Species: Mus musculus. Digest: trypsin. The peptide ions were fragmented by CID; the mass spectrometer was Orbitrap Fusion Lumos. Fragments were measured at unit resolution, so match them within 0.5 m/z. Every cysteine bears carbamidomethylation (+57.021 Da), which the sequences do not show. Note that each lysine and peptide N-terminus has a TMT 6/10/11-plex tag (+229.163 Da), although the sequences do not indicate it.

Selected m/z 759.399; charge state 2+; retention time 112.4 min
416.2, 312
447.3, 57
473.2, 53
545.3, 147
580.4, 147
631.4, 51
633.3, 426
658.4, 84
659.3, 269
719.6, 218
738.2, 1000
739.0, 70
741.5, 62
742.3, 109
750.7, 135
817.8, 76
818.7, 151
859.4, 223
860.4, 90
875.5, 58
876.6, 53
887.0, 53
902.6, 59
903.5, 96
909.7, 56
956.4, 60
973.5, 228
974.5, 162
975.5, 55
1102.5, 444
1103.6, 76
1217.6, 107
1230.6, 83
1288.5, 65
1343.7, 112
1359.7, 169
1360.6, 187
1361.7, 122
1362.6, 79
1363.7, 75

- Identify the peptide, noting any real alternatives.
  1. ADENPFAQGALR	99%

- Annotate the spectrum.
  y8+ = 859.4, y9+ = 973.5, y10+ = 1102.5, y11+ = 1217.6, b3+ = 545.3, b4+ = 659.3, b6+ = 903.5, b7+ = 974.5, b10+ = 1230.6, b11+ = 1343.7, a4+ = 631.4, a6+ = 875.5, y4+ or b2+ = 416.2, precursor-H2O++ = 750.7, y8+ M+1 = 860.4, b7+ M+1 = 975.5, y10+ M+1 = 1103.6

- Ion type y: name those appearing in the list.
  y8, y9, y10 and y11.

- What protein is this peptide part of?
  Gelsolin (Gsn, P13020), residues 314 to 325; number of other genes with the same peptide: 1.